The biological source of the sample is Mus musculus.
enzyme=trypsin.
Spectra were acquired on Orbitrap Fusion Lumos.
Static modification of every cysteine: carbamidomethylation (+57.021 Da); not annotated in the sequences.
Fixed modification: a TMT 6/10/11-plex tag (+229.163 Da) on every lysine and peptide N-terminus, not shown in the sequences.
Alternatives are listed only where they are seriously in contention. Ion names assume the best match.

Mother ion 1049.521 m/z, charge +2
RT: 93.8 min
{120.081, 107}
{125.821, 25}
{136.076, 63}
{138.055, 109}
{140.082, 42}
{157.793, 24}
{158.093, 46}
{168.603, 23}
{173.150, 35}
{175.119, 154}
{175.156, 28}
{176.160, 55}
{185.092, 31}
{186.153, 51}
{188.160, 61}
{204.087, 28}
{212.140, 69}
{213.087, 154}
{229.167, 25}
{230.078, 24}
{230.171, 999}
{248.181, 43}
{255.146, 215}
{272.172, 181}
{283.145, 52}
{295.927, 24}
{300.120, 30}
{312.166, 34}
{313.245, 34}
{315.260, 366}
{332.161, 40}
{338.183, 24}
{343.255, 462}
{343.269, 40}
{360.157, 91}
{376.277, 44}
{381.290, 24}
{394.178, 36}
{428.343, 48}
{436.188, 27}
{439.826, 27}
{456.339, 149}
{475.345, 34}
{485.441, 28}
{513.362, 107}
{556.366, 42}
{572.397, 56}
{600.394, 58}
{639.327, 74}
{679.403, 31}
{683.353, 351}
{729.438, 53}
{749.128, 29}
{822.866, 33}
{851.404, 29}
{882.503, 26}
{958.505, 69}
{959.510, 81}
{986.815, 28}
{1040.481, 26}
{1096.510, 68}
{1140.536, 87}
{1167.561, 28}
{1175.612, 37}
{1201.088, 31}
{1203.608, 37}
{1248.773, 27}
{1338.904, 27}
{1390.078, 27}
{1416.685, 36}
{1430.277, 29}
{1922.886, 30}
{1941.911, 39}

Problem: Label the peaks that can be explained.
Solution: 120.081: imm(F) | 136.076: imm(Y) | 158.093: y1-NH3 | 175.119: y1 | 185.092: int. SP | 213.087: int. PD | 230.078: int. ND | 230.171: cleaved tag | 255.146: y2-NH3 | 272.172: y2 | 300.120: int. SPD | 315.260: a1 | 343.255: b1 | 360.157: int. PDF | 428.343: a2 | 456.339: b2 | 513.362: b3 | 572.397: a4 | 600.394: b4 | 683.353: y5 | 729.438: b5 | 958.505: b7 | 959.510: b7 13C | 1140.536: y10 | 1175.612: a10 | 1203.608: b10

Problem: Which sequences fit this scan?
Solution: LLGSENDTGSPDFYTPR
Certainty: high, 99%
Alternative assignments: none close

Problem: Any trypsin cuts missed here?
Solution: Missed sites: 0.

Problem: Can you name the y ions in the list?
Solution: y1, y2, y5 and y10.